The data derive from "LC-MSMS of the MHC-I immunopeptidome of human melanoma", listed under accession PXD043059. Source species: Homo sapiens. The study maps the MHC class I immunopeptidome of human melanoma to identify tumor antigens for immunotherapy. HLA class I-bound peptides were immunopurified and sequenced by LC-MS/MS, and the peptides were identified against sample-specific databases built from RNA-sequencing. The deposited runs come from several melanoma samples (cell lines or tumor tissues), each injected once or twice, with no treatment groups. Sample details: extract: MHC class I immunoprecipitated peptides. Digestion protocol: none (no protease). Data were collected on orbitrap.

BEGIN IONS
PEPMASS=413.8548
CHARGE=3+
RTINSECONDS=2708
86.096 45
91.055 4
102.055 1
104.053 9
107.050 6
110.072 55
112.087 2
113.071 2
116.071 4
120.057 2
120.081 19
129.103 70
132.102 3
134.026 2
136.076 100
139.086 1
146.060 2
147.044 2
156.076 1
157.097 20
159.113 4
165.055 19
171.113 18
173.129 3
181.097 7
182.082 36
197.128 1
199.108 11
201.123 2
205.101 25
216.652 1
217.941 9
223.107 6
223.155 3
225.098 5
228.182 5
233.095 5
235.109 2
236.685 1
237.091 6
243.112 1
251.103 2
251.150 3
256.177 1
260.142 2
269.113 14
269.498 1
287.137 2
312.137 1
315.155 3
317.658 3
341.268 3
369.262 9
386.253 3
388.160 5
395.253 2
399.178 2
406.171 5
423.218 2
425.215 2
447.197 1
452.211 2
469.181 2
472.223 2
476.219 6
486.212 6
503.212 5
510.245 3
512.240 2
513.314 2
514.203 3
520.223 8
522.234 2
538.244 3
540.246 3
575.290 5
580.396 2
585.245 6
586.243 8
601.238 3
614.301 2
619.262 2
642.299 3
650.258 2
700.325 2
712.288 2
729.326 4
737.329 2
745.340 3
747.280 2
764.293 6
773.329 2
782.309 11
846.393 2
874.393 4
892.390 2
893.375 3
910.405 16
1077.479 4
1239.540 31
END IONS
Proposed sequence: PTMKDFNHSY 0.99
Mods: none | Theoretical neutral mass: 1238.5390 Da | Mass error: +2.9 ppm | Intensity explained: 54% | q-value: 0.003 | Measured neutral mass: 1238.543 Da | Order not shown by the fragments: P1-T2, F6-N7
Peak annotations:
104.053	imm(M)
110.072	imm(H)
120.081	imm(F)
136.076	imm(Y)
171.113	a2
181.097	b2-H2O
182.082	y1
199.108	b2
205.101	internal TM-CO
225.098	internal HS
233.095	internal TM
251.103	y2-H2O
260.142	internal MK
269.113	y2
287.137	b5++
312.137	b3-H2O
388.160	y3-H2O
399.178	internal FNH
406.171	y3
447.197	y7-NH3++
476.219	internal TMKD
486.212	internal FNHS
514.203	internal DFNH
522.234	internal MKDF
650.258	y5-NH3
764.293	y6-H2O
782.309	y6
892.390	y7-H2O
893.375	y7-NH3
910.405	y7
1239.540	precursor